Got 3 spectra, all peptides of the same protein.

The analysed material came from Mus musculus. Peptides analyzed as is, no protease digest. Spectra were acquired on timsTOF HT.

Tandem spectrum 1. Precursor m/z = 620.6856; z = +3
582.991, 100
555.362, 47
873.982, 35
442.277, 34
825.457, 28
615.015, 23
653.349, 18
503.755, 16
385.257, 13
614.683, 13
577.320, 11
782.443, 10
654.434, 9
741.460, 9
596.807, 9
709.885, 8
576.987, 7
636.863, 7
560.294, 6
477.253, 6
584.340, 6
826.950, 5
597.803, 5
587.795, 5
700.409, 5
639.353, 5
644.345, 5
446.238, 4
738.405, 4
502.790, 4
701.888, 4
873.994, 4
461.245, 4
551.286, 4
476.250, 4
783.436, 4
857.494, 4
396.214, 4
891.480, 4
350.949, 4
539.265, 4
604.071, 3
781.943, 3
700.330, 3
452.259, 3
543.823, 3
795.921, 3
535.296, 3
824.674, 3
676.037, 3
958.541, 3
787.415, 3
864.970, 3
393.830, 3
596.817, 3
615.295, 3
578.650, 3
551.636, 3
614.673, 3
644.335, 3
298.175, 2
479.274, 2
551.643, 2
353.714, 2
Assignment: IPSYKWKTDSVIGPIR
Estimated probability: 0.99
Fragment assignments:
ion	m/z
b3	298.175
y3	385.257
y4	442.277
b7^2	452.259
b4	461.245
int PSYK	476.250
y9^2	479.274
b8^2	502.790
b9-18^2	551.286
y5	555.362
b9^2	560.294
y15^3	582.991
prec-18^3	614.683
prec-17^3	615.015
b11-18^2	644.345
b11^2	653.349
y6	654.434
y12^2	700.409
b12^2	709.885
b13^2	738.405
y7	741.460
y13^2	781.943
y14^2	825.457
y15-18^2	864.970
y15^2	873.982

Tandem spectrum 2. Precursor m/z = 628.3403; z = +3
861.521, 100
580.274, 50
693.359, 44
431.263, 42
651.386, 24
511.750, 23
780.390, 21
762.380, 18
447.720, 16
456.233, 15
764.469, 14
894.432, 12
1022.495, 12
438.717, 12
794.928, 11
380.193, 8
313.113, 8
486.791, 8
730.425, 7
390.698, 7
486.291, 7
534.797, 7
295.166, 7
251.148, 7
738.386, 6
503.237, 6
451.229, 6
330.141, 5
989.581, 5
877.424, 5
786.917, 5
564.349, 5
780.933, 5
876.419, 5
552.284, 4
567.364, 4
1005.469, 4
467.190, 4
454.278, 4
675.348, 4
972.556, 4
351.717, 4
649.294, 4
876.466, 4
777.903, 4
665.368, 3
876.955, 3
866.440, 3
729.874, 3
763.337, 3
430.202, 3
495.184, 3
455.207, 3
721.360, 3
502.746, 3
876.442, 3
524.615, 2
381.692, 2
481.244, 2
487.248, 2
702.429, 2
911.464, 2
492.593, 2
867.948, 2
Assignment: IHEAEISNQPLSRLYL
Estimated probability: 0.99
Fragment assignments:
ion	m/z
b2	251.148
y2	295.166
int SNQ	330.141
b3	380.193
b7-18^2	381.692
b7^2	390.698
y7^2	431.263
b8-18^2	438.717
b8^2	447.720
b4	451.229
int PLSR	454.278
int HEAE	467.190
y8-18^2	486.291
y8-18^2 iso1	486.791
b9-18^2	502.746
b9-17^2	503.237
b9^2	511.750
y4	564.349
int PLSRL	567.364
b5	580.274
y5	651.386
a6	665.368
b6-18	675.348
b6	693.359
b13-17^2	729.874
int PLSRLY	730.425
b13^2	738.386
b7-18	762.380
y6	764.469
b7	780.390
b14^2	794.928
y7	861.521
a8	866.440
b15-17^2	867.948
b8-18	876.419
b15^2	876.466
y15-17^2	876.955
b8	894.432
y8-17	972.556
y8	989.581
b9-17	1005.469
b9	1022.495

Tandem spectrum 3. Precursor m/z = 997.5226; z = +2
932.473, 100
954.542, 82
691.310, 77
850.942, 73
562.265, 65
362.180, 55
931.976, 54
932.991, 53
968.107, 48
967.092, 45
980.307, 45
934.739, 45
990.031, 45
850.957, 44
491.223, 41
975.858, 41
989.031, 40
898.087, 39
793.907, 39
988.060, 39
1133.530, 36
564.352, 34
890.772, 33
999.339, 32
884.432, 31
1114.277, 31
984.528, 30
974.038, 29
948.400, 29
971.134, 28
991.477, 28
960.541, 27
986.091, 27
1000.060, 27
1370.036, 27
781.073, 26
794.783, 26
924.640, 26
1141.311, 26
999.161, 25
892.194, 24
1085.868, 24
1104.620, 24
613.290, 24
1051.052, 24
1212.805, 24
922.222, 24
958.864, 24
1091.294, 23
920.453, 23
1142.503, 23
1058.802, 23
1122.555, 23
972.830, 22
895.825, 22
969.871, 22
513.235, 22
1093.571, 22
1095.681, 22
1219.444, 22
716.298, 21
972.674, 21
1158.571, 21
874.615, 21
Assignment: (pyro)-QIHEAEISNQPLSRLYL
Estimated probability: 0.99
Fragment assignments:
ion	m/z
b3	362.180
b4	491.223
b5	562.265
y4	564.352
b6	691.310
b14^2	793.907
b16^2	931.976
b16^2 iso1	932.473
y16-18^2	932.991
b10	1133.530

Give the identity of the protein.
CUB and zona pellucida-like domain-containing protein 1 (Cuzd1, P70412).

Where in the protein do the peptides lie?
IPSYKWKTDSVIGPIR (524-539), QIHEAEISNQPLSRLYL (555-571), IHEAEISNQPLSRLYL (556-571).

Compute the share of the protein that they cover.
33 of 607 amino acid residues (5%).